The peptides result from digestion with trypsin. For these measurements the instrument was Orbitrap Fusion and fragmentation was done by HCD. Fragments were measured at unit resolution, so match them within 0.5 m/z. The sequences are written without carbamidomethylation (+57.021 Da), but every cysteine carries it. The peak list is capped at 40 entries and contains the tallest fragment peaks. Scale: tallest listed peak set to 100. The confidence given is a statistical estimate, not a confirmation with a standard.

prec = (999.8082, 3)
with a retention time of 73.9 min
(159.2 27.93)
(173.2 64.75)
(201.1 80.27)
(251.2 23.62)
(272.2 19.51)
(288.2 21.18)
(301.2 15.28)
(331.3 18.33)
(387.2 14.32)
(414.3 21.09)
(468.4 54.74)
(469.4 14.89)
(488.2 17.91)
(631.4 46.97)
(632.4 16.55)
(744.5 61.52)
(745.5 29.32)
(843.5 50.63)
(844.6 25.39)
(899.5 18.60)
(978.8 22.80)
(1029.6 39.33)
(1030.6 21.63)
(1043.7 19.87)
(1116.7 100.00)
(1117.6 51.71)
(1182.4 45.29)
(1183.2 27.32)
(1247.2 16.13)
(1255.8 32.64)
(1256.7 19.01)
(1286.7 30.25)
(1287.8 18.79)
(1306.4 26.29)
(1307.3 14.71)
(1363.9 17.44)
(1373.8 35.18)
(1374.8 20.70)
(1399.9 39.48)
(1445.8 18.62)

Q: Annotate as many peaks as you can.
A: 331.3 (y3 +LAK), 468.4 (y4 +H), 631.4 (y5 +Y), 744.5 (y6 +L), 843.5 (y7 +V), 1029.6 (y8 +W), 1286.7 (y11 +GLS), 1373.8 (y12 +S), 978.8 (y18++), 1182.4 (y21++ +MFE), 1255.8 (y22++ +F), 1306.4 (y23++ +T), 1363.9 (y24++ +D), 201.1 (b2 +AE), 272.2 (b3 +A), 387.2 (b4 +D), 488.2 (b5 +T), 173.2 (a2), 1116.7 (y9 or y20++), 159.2 (W immonium), 469.4 (y4 M+1), 632.4 (y5 M+1), 745.5 (y6 M+1), 844.6 (y7 M+1), 1030.6 (y8 M+1), 1287.8 (y11 M+1), 1374.8 (y12 M+1)

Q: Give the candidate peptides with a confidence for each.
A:
1) AEADTFMFEGHDTTASGLSWVLYHLAK - 99%

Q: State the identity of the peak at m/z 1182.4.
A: m/z 1182.4 represents y21++, namely the last 21 residues (MFEGHDTTASGLSWVLYHLAK), charge 2+.